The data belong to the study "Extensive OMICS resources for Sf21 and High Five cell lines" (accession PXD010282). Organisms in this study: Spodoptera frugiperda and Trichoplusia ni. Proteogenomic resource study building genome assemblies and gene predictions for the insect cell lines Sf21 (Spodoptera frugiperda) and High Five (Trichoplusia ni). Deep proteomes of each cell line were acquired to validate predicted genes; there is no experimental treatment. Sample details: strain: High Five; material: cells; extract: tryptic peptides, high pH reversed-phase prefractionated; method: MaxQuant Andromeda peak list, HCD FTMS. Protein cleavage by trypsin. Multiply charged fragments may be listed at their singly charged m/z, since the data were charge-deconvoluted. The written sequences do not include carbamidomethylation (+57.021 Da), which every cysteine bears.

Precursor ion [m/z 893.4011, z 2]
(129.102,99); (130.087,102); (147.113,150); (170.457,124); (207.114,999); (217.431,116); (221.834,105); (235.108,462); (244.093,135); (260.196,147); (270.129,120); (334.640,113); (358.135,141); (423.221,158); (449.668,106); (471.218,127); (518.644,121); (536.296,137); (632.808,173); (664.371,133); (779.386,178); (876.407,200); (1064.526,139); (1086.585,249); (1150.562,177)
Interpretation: SFDGDNSGNIDKM(ox)ELK (prob. 90%)
Formula: C73H116N20O30S
Bonds covered: 7 of 15
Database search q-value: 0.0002
Protein match: Programmed cell death protein 6 (LOC113508585, A0A7E5X4V3)
Position in protein: 86-101
Precursor neutral mass: 1784.788 Da
Order not fixed by the main ion series: S1-F2, D3-D5, S7-I10, K12-E14
What each peak is:
* 129.102 = y1-H2O
* 130.087 = y1-NH3
* 147.113 = y1
* 207.114 = a2
* 235.108 = b2
* 260.196 = y2
* 632.808 = y11++
* 664.371 = y5
* 779.386 = y6
* 1150.562 = y10